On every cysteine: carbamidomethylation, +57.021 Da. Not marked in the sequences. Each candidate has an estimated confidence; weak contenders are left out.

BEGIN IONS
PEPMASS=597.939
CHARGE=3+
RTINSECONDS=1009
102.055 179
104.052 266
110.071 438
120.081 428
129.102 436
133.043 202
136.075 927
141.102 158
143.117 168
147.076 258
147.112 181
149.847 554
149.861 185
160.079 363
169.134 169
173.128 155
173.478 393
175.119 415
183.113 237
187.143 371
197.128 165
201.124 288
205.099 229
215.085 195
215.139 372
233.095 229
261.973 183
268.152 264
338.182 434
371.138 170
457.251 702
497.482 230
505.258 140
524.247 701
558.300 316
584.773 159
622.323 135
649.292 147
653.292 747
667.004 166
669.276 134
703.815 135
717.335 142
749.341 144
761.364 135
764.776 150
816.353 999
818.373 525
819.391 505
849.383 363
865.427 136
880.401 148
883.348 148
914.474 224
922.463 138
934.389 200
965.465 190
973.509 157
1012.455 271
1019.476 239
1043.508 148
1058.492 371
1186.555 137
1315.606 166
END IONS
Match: MTIMEQK(+114.04)YEGEYR
ID confidence: 0.99
Formula: C76H118N20O26S2 | Calculated mass: 1790.7968 Da | Explained intensity: 33% | Cleavages seen: 8 of 12 | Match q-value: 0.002 | Protein: ATP-binding cassette sub-family D member 3 (Abcd3, P55096) | Taxon: Mus musculus | Order not fixed by the main ion series: M1-T2, I3-E5, G10-E11
Ion assignments:
102.055	imm. E
104.052	imm. M
136.075	imm. Y
175.119	y1
205.099	a2
215.085	b2-H2O
233.095	b2
338.182	y2
524.247	y4
584.773	y8-H2O^2
649.292	y9-H2O^2
653.292	y5
816.353	y6
1058.492	y7
1186.555	y8

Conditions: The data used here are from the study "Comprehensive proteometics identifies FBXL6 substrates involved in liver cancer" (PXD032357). Organism of origin: Mus musculus. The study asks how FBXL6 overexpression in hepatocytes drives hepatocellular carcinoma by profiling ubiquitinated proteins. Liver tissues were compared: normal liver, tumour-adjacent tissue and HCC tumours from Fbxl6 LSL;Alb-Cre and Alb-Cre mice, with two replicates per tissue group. Sample details: material: liver tissue; health: normal tissue. Digestion of the proteins employed trypsin. The mass spectrometer used was Orbitrap Fusion, with HCD as the fragmentation method.